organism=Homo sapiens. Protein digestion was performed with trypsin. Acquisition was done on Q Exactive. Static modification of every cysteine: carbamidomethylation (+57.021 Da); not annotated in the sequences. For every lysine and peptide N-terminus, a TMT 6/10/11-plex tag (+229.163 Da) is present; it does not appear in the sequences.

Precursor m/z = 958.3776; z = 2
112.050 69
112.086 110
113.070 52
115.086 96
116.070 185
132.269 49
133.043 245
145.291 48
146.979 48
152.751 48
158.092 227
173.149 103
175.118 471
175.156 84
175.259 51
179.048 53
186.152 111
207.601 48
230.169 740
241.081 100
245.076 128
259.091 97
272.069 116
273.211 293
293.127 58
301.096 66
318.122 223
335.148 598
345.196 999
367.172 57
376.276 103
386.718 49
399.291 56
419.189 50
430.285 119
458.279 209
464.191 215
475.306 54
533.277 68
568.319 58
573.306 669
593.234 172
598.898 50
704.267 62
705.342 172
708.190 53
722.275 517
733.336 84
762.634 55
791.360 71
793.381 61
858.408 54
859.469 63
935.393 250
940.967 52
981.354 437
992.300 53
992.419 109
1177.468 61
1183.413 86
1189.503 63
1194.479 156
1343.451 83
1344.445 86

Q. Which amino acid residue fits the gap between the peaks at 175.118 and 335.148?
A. With a residue mass of 160.031, cysteine (C) with carbamidomethylation matches the gap of 160.030.

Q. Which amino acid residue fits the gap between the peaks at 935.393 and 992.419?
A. The distance between the peaks is 57.026, which fits the residue mass of glycine (G), 57.021.

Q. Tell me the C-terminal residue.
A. Arginine, symbol R.

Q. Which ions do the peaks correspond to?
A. y_1 +R 175.118 | y_2 +C 335.148 | y_3 +E 464.191 | y_4 +E 593.234 | y_5 +E 722.275 | y_8 +GSD 981.354 | y_10 +SD 1183.413 | y_11 +C 1343.451 | b_1 +D 345.196 | b_2 +L 458.279 | b_3 +D 573.306 | b_4 +C 733.336 | b_6 +SD 935.393 | b_7 +G 992.419 | b_9 +SD 1194.479 | y_1-NH3 158.092 | y_2-NH3 318.122 | y_5-H2O 704.267 | a_2 430.285 | a_4 705.342 | EE-H2O internal 241.081 | DE internal 245.076 | EE internal 259.091 | imm R-NH3 112.086 | imm C(cam) 133.043 | tag ion 230.169 | y_11 M+1 1344.445

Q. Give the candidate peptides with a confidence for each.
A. DLDCSDGSDEEECR (confidence 99%)